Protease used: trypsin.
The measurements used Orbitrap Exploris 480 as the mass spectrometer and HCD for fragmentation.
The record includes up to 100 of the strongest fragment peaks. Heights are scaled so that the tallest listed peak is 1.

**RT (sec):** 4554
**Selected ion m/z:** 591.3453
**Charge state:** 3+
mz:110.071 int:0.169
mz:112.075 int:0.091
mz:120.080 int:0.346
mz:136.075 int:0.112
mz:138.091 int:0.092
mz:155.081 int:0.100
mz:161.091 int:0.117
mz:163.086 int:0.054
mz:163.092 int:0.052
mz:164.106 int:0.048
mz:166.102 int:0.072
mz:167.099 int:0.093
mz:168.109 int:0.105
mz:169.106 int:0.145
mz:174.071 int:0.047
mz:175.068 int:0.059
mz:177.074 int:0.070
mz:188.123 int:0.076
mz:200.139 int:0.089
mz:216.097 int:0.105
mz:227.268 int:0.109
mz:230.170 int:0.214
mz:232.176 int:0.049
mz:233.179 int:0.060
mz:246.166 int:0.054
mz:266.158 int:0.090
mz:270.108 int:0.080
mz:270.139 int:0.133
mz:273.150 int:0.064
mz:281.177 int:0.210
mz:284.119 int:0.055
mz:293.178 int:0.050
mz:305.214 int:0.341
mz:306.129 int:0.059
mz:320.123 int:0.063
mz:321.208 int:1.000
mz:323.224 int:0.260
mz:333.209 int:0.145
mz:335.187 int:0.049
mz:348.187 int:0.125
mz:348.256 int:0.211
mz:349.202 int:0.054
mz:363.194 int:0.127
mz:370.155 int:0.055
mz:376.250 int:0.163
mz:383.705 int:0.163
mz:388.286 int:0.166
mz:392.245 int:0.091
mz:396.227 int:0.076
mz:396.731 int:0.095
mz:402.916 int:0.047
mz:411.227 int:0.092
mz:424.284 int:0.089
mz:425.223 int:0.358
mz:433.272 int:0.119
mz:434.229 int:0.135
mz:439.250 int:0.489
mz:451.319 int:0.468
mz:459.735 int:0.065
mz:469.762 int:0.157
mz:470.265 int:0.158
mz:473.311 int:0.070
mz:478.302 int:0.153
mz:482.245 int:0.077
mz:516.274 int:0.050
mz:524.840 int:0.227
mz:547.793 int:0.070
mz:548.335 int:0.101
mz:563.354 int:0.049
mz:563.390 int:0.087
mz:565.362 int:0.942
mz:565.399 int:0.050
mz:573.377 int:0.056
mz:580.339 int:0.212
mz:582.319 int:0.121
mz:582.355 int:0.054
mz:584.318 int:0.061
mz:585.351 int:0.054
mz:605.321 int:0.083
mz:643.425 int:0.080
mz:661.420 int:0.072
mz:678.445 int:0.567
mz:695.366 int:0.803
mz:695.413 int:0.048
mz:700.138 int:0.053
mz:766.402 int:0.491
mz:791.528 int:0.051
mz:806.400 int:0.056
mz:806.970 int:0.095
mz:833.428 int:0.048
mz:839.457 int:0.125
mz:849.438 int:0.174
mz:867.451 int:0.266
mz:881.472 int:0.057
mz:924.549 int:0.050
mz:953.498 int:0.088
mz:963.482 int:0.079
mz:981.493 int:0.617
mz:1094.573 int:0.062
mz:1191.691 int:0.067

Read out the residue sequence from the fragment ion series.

The precursor ion at m/z 591.3453 carries charge 3+, so its neutral mass is 1771.014 Da.

y series | from C-terminus | start H2O + H+ (19.018):
y1 451.319: +432.301 = K(+304.21)
y2 565.362: +114.043 = N
y3 678.445: +113.083 = L/I
y4 791.528: +113.083 = L/I
The last y ion falls 980.49 short of MH+, which corresponds to a gap (residues unknown)

With a proton (1.007) as the starting point, the b ladder from the N-terminus reads:
b1 376.250: +375.243 = A with the terminal +304.21
b2 433.272: +57.022 = G
b3 580.339: +147.067 = F
b4 695.366: +115.027 = D
b5 766.402: +71.036 = A
b6 867.451: +101.049 = T
b7 981.493: +114.042 = N
b8 1094.573: +113.080 = L/I
From the final b ion to the whole peptide (MH+ minus water): 659.44 = a gap (residues unknown)

The peptide in the match is (tmtpro)-AGFDATNILNK(tmtpro), at 1771.013 Da by calculation. Note that the steps do not separate L from I.

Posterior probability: 99%
Assignments:
mz,ion
565.362,y2
695.366,b4
981.493,b7
678.445,y3
766.402,b5
451.319,y1
120.080,immonium F
305.214,whole tag
867.451,b6
580.339,b3
348.256,a1
849.438,b6-H2O
376.250,b1
839.457,a6
433.272,b2
548.335,y2-NH3
953.498,a7
963.482,b7-H2O
661.420,y3-NH3
320.123,GFD internal
1094.573,b8
791.528,y4